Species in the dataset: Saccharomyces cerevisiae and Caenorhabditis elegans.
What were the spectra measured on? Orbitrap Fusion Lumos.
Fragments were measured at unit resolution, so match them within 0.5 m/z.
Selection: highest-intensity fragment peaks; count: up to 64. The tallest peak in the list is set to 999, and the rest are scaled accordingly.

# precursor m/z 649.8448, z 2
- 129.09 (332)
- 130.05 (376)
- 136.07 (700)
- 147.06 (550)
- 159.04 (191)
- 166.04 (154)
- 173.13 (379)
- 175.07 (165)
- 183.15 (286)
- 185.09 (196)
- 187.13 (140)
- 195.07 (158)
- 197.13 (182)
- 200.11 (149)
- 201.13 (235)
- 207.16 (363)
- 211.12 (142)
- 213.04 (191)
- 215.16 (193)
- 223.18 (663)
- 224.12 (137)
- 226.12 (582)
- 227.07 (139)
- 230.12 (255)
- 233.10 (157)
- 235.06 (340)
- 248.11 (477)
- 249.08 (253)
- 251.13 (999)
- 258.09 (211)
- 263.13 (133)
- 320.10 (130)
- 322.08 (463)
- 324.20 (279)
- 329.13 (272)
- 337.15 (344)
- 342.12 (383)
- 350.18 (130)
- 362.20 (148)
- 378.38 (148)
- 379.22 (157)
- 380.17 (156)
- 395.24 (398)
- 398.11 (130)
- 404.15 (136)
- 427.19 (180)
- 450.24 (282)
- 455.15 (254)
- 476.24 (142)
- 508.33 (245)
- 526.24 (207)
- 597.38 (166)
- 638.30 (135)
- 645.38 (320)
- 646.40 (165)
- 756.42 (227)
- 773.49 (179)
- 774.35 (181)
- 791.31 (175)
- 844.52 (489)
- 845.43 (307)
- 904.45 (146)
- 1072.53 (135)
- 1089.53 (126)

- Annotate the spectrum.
  y1 = 147.06; y2 = 248.11; y3 = 395.24; y4 = 508.33; y5 = 645.38; y6 = 773.49; y7 = 844.52; b2 = 213.04; b3 = 342.12; b4 = 455.15; b5 = 526.24; b7 = 791.31; b8 = 904.45; y1-H2O = 129.09; y1-NH3 = 130.05; y2-H2O = 230.12; y6-NH3 = 756.42; b2-H2O = 195.07; b3-H2O = 324.20; b7-NH3 = 774.35; a2 = 185.09; a4 = 427.19; y5 isotope = 646.40; y7 isotope = 845.43

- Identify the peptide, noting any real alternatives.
  1. (-17.03)-QTEIAQHIFTK, very strong, 99%